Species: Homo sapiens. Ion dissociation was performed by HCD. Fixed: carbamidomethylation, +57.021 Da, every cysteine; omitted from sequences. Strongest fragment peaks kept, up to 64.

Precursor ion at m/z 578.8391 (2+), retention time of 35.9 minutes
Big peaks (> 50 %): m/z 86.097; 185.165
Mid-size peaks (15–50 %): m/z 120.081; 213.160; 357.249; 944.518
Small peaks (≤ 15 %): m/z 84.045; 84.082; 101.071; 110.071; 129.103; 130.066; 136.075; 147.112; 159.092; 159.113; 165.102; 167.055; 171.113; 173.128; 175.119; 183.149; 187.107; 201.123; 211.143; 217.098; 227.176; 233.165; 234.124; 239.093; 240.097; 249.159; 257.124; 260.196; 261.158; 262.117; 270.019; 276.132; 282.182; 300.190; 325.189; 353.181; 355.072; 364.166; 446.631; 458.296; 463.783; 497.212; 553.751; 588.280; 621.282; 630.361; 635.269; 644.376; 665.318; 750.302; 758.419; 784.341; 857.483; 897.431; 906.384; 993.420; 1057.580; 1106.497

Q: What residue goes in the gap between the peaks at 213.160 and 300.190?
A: gap=87.030; residue=serine (S); residue mass=87.032

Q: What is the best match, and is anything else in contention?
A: VISVNWTPLK - 99%

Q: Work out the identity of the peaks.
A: 147.112 y1 +K, 260.196 y2 +L, 357.249 y3 +P, 458.296 y4 +T, 644.376 y5 +W, 758.419 y6 +N, 857.483 y7 +V, 944.518 y8 +S, 213.160 b2 +VI, 300.190 b3 +S, 129.103 y1-H2O, 282.182 b3-H2O, 185.165 a2, 159.113 internal SV-CO, 173.128 internal IS-CO, 183.149 internal PL-CO, 187.107 internal SV, 201.123 internal IS, 211.143 internal PL, 84.082 immonium K-NH3, 86.097 immonium L/I, 159.092 immonium W